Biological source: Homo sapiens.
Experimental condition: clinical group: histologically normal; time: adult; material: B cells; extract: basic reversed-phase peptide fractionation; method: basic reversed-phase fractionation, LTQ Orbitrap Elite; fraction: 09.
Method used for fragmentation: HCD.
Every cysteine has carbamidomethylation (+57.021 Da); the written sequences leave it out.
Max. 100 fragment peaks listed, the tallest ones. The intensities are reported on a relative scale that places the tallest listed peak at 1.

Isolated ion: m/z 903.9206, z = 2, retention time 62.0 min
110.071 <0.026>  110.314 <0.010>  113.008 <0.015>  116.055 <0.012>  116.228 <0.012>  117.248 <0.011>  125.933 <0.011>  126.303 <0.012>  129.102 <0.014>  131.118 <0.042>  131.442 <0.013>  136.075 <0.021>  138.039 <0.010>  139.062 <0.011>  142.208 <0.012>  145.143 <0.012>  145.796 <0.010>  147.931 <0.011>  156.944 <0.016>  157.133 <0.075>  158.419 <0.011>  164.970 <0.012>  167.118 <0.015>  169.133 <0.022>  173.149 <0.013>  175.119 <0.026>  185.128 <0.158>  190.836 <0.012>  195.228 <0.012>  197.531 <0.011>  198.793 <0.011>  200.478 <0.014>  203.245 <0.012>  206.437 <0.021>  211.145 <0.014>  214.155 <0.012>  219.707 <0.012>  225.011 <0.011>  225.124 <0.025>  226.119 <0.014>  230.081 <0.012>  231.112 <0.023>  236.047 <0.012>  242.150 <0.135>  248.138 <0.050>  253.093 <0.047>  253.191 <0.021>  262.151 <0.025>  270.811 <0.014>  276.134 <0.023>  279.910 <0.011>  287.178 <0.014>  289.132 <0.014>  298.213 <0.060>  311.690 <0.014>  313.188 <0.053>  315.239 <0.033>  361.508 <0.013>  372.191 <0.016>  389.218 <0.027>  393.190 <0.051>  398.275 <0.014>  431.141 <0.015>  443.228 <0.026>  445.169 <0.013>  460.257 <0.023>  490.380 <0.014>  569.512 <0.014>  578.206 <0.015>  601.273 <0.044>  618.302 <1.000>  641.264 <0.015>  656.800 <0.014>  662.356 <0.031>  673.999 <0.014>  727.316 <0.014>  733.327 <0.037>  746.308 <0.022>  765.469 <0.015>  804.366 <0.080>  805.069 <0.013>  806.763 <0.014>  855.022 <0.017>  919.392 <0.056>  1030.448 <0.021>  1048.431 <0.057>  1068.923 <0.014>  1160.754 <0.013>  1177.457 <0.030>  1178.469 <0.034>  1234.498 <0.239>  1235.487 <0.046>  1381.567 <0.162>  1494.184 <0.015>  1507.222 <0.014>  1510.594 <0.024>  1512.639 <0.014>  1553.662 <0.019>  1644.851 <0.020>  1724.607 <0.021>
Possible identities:
- LALQFGEEDADPGAMSR: 0.99
Modifications: none
Error: +0.7 ppm
Explained intensity: 66%
Protein: Proteasome subunit alpha type-5 (PSMA5, P28066)
Location: 119-135
Taxon: Homo sapiens
Measured neutral mass: 1805.827 Da
Order not fixed by the main ion series: L1-A2, G6-E7, P12-A14
Peaks accounted for: 157.133 a2; 167.118 b2-H2O; 175.119 y1; 185.128 b2; 214.155 int. LQ-CO; 226.119 int. PGA; 242.150 int. LQ; 248.138 int. QF-CO; 262.151 y2; 276.134 int. QF; 298.213 b3; 313.188 int. ALQ; 389.218 int. LQF; 393.190 y3; 431.141 int. GEED; 460.257 int. ALQF; 601.273 y6-NH3; 618.302 y6; 733.327 y7; 746.308 y14-H2O++; 804.366 y8; 919.392 y9; 1048.431 y10; 1234.498 y12; 1381.567 y13